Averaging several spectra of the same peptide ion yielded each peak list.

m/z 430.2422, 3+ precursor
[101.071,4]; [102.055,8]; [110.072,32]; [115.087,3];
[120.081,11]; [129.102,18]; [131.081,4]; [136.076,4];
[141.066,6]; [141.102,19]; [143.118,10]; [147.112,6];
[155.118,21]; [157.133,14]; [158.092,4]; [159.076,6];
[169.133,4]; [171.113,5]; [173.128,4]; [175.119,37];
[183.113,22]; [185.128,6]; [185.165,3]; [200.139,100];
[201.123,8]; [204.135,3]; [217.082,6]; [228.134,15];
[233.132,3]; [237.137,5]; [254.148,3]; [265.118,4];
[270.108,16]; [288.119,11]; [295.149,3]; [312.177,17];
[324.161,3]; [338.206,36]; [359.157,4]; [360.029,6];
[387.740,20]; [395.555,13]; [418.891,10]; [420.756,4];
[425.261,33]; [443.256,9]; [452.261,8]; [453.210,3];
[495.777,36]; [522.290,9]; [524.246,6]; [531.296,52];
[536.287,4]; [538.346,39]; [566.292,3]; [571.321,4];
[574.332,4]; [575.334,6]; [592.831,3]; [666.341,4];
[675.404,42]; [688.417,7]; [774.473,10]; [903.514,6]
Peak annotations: a2 200.139 | y9^2 531.296 | y5 675.404 | y4 538.346 | y1 175.119 | y5^2 338.206 | y8^2 495.777 | y3 425.261 | immonium H 110.072 | y6^2 387.740 | y2 312.177 | ASE-18 internal 270.108 | b2 228.134 | IA-28 internal 157.133 | ASE internal 288.119 | y6 774.473 | y9-18^2 522.290 | y7-18^2 443.256 | y7^2 452.261 | immonium E 102.055 | IA internal 185.128 | AS internal 159.076 | SE internal 217.082 | AS-18 internal 141.066 | y7 903.514 | VH internal 237.137 | AS-28 internal 131.081 | y1-17 158.092 | y2-17 295.149 | SEVH internal 453.210
Likeliest peptide: NIASEVHLIHR
Reliability: 0.99
Lower-ranked matches: nothing close
Modified residues: none
Backbone bonds with an ion: 9 of 10
Protein: Thioredoxin reductase (trxB, P0A9P4)
Protein positions: 167-177
Protein's organism: Escherichia coli
Residues whose order the peaks leave open: N1-I2

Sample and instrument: The sample was taken from Escherichia coli. Fragmentation technique: HCD.